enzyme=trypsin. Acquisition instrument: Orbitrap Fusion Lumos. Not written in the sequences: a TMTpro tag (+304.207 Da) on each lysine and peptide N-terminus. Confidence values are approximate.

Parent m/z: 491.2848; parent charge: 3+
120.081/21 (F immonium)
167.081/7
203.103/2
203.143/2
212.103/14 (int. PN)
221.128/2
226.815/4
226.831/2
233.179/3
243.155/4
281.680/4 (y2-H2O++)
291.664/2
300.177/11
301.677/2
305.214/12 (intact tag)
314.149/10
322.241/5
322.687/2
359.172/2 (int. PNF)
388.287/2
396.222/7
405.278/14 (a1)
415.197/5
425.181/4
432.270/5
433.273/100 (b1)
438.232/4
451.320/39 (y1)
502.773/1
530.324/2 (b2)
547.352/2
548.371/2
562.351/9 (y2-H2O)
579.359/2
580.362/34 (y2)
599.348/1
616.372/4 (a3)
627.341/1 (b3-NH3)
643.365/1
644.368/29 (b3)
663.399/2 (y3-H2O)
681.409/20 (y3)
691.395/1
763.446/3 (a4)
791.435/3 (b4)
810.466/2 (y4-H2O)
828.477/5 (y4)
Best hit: QPNFTEK (firm, 99%)
Mods: only the fixed ones | Chemical formula: C54[13C]14H108N12[15N]4O19 | Theoretical neutral mass: 1470.8328 Da | Error: -0.1 ppm | Explained intensity: 77% | Bonds covered: 6 of 6 | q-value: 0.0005 | Measured neutral mass: 1470.833 Da